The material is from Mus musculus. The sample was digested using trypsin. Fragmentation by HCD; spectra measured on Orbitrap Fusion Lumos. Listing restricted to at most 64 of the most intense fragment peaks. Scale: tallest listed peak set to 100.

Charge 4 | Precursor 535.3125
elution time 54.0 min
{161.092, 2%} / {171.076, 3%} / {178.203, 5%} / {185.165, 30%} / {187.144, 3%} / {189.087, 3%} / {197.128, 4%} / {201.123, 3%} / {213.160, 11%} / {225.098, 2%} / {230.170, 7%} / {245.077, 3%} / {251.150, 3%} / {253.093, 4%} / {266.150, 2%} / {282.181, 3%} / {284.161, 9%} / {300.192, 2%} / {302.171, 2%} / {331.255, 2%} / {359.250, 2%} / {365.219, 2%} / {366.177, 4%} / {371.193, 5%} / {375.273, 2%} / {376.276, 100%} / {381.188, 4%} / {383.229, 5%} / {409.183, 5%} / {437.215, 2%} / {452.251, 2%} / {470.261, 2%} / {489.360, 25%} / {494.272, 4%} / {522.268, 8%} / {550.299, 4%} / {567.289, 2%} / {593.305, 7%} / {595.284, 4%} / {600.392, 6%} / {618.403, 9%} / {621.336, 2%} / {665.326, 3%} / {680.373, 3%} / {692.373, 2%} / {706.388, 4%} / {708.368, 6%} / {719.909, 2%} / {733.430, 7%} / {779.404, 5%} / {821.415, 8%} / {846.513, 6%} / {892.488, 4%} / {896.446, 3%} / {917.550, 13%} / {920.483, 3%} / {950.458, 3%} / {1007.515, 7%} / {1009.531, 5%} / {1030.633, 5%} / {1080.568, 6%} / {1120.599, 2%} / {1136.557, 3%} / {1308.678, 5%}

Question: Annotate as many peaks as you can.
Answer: y1 +K(tmt) at 376.28 | y2 +I at 489.36 | y3 +E at 618.40 | y4 +D at 733.43 | y5 +L at 846.51 | y6 +A at 917.55 | y7 +L at 1030.63 | y11²⁺ at 719.91 | b2 +VI at 213.16 | b3 +S at 300.19 | y1-NH3 at 359.25 | y3-H2O at 600.39 | b3-H2O at 282.18 | b4-H2O at 383.23 | a2 at 185.17 | ST-CO internal at 161.09 | ST-H2O internal at 171.08 | ST internal at 189.09 | IS internal at 201.12 | DH-CO internal at 225.10 | DE internal at 245.08 | HL internal at 251.15 | DH internal at 253.09 | IST-H2O internal at 284.16 | IST internal at 302.17 | DHL internal at 366.18 | VGVD internal at 371.19 | GVDH internal at 409.18 | DHLA internal at 437.22 | tag ion at 230.17

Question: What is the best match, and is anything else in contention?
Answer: VISTLSVGVDHLALDEIK(tmt)
Reliability: near certain
Also possible: none

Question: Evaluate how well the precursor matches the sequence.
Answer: Using the theoretical m/z of 535.3122, one obtains an error of +0.5 ppm.

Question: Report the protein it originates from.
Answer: Glyoxylate reductase/hydroxypyruvate reductase (Grhpr, Q91Z53), residues 77 to 94.